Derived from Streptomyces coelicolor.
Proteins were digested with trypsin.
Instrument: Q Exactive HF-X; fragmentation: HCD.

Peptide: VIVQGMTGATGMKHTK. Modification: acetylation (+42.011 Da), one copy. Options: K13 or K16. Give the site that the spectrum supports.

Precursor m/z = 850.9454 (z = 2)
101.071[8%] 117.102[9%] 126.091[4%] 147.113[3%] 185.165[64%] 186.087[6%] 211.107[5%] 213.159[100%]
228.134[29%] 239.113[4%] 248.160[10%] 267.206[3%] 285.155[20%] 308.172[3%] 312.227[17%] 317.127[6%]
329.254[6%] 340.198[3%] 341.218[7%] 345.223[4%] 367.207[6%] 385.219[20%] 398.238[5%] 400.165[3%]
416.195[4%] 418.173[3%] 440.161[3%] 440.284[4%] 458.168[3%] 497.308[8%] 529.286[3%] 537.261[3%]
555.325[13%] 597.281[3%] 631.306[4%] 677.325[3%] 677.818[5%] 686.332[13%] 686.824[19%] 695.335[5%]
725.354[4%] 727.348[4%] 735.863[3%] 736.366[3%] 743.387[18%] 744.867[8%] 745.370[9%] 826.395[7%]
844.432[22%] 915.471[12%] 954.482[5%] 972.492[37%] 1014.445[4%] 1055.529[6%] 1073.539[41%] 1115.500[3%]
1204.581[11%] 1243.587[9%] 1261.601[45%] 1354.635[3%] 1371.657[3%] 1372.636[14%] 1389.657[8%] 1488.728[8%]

The modification is assigned to K13: VIVQGMTGATGMK[Acetyl]HTK. Ion evidence (y1 at 147.113, y2 at 248.160 and y3 at 385.219) fits K13, not K16.

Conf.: 0.99
Fragment assignments: 147.113 = y1 +K, 248.160 = y2 +T, 385.219 = y3 +H, 555.325 = y4 +K[Acetyl], 743.387 = y6 +GM, 844.432 = y7 +T, 915.471 = y8 +A, 972.492 = y9 +G, 1073.539 = y10 +T, 1204.581 = y11 +M, 1261.601 = y12 +G, 631.306 = y12^2, 1389.657 = y13 +Q, 695.335 = y13^2, 1488.728 = y14 +V, 744.867 = y14^2, 213.159 = b2 +VI, 312.227 = b3 +V, 440.284 = b4 +Q, 497.308 = b5 +G, 367.207 = y3-H2O, 954.482 = y9-H2O, 1055.529 = y10-H2O, 1243.587 = y12-H2O, 1371.657 = y13-H2O, 1372.636 = y13-NH3, 686.332 = y13-H2O^2, 686.824 = y13-NH3^2, 735.863 = y14-H2O^2, 185.165 = a2, 186.087 = int QG, 228.134 = int VQ, 239.113 = int HT, 285.155 = int VQG, 308.172 = int K[Acetyl]H, 317.127 = int QGM, 341.218 = int IVQ, 398.238 = int IVQG, 416.195 = int VQGM, 418.173 = int QGMT, 101.071 = Imm-Q, 126.091 = Imm-K(ac)-NH3, 736.366 = y14-H2O^2 iso1, 745.370 = y14^2 iso1